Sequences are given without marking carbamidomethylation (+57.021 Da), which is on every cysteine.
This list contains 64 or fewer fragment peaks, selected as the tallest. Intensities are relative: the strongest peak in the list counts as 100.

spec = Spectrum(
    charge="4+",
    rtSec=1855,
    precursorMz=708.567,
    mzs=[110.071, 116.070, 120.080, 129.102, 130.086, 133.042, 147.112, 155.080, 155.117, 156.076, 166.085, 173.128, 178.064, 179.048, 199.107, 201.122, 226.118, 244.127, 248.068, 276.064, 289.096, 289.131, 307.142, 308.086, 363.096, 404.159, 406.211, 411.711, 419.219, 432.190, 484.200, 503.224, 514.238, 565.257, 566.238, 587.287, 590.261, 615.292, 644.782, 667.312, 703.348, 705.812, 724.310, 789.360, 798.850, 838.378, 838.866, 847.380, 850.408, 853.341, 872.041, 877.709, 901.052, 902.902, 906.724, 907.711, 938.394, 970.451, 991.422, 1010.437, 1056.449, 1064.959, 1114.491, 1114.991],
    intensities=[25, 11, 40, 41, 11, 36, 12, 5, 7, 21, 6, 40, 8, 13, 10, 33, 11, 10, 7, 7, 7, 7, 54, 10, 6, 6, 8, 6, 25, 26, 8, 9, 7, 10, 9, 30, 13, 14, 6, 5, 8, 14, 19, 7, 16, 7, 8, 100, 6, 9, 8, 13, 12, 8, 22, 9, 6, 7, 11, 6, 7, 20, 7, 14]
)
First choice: LSCDKVFCQPWQRCIEGTCVCK, probability 0.99
Modified residues: only the fixed ones
Chemical formula: C118H187N35O36S5
Monoisotopic mass: 2830.2482 Da
Cleavages seen: 15 of 21
Species: Homo sapiens
Annotated peaks:
y1: 147.112
y2: 307.142
y3: 406.211
y4: 566.238
y6: 724.310
y7: 853.341
y11++: 705.812
y12++: 798.850
y13++: 847.380
y13+++: 565.257
y15++: 991.422
y16++: 1064.959
y17++: 1114.491
y20+++: 877.709
y21+++: 906.724
b2: 201.122
b6: 703.348
b7: 850.408
b8: 1010.437
y1-H2O: 129.102
y1-NH3: 130.086
y2-H2O: 289.131
y13-H2O++: 838.378
y13-NH3++: 838.866
y14-NH3++: 902.902
y16-NH3++: 1056.449
a2: 173.128
int QP: 226.118
int DK: 244.127
int SC: 248.068
int CD: 276.064
int CQ: 289.096
int SCD: 363.096
int CDK: 404.159
int CDKV: 503.224
imm. F: 120.080
imm. C(cam): 133.042
y17++ M+1: 1114.991

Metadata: Material from Homo sapiens was analysed. Sample conditions: material: urine; clinical group: healthy; extract: endogenous peptide fraction (ultrafiltrate); fraction: fraction 7-9; method: LC-MS/MS, Q Exactive. Fragmentation mode: HCD.